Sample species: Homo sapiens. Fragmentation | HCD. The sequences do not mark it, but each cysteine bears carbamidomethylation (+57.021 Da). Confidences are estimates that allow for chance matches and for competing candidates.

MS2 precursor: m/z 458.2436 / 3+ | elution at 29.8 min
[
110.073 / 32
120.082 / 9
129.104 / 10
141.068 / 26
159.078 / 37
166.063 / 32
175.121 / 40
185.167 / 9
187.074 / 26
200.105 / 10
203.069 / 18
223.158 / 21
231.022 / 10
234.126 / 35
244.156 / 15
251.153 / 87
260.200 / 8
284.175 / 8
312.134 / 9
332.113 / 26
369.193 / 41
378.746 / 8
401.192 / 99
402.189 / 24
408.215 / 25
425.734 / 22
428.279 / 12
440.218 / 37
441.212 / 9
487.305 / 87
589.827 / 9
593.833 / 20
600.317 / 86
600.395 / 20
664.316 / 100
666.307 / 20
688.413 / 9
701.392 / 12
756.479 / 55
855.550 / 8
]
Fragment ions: 159.078 a2; 175.121 y1; 187.074 b2; 244.156 y4^2+; 332.113 ESD internal; 378.746 y7^2+; 428.279 y8^2+; 487.305 y4; 593.833 y11^2+; 600.395 y5; 756.479 y7; 855.550 y8
Ranking:
#1 GESDEVGVIPSKR - fairly confident
Monoisotopic mass: 1371.6994 Da | Precursor error: +7.0 ppm | Bond coverage: 6 of 12 | Protein match: Disks large homolog 1 (DLG1, Q12959) | Location: 633-645 | Order not shown by the fragments: G1-E2, S3-E5, G7-V8, P10-K12